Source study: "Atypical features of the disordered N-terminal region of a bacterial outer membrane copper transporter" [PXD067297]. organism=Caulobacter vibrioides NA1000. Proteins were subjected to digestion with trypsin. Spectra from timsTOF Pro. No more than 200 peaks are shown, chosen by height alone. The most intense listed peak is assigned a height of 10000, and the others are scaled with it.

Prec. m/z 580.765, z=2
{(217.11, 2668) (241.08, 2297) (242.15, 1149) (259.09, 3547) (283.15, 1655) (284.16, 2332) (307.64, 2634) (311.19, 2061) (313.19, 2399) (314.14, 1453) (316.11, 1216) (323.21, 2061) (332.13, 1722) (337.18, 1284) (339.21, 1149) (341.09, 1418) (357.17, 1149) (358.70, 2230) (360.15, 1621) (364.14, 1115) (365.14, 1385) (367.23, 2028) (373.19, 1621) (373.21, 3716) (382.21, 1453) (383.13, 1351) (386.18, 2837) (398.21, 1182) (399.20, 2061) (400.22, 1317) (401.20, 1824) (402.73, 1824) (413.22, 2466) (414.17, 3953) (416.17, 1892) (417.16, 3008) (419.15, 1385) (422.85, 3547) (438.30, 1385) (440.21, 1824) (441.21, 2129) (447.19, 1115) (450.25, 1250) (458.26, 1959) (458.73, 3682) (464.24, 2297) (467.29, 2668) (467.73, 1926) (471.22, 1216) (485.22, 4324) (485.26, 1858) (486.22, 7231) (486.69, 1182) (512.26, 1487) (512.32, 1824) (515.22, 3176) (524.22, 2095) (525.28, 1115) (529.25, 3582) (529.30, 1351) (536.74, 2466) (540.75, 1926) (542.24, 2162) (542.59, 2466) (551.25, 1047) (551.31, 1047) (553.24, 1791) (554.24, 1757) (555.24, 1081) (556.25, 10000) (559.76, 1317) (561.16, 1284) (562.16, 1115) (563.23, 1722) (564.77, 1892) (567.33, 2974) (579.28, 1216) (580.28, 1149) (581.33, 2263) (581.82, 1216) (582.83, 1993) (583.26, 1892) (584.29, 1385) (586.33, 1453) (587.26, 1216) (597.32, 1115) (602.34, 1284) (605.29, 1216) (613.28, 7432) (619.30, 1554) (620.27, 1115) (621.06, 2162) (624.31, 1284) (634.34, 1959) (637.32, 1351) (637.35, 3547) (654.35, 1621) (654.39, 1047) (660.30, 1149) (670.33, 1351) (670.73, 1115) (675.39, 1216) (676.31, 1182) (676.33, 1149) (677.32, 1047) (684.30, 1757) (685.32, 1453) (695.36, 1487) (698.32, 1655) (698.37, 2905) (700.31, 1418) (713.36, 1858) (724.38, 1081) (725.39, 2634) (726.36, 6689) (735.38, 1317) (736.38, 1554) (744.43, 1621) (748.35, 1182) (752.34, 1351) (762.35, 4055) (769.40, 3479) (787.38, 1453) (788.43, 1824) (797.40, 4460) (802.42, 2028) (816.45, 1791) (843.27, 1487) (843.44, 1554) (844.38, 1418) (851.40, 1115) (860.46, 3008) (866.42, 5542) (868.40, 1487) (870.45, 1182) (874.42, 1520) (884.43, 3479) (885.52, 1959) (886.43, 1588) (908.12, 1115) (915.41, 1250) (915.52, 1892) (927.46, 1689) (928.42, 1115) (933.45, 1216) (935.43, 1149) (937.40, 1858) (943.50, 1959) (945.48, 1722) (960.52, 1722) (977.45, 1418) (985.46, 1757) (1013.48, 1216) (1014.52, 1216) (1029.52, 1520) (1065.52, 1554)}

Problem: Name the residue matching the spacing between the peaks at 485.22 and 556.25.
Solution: The difference is 71.03, which corresponds to alanine (A), residue mass 71.04.

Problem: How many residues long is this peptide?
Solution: Peptide length = 12 residues.

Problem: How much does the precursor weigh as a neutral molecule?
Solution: Computed: 1159.515 Da. Method: (m/z − 1.00728) × 2.

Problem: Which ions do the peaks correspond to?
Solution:
m/z 364.14: y3
m/z 605.29: y6
m/z 676.31: y7
m/z 485.22: b5
m/z 556.25: b6
m/z 613.28: b7
m/z 726.36: b8
m/z 797.40: b9
m/z 884.43: b10
m/z 1013.48: b11
m/z 259.09: y2-H2O
m/z 417.16: y4-H2O
m/z 587.26: y6-H2O
m/z 866.42: b10-H2O
m/z 769.40: a9

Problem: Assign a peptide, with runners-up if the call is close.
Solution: AC(cam)GPVAGLASEE
P(correct): 99%

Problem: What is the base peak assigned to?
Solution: Assignment for m/z 556.25: b6, i.e. the first 6 residues (ACGPVA), charge 1+.

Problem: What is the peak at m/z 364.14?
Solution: m/z 364.14 is labelled y3, which refers to the last 3 residues (SEE), charge 1+.

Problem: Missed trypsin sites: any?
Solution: No missed cleavages.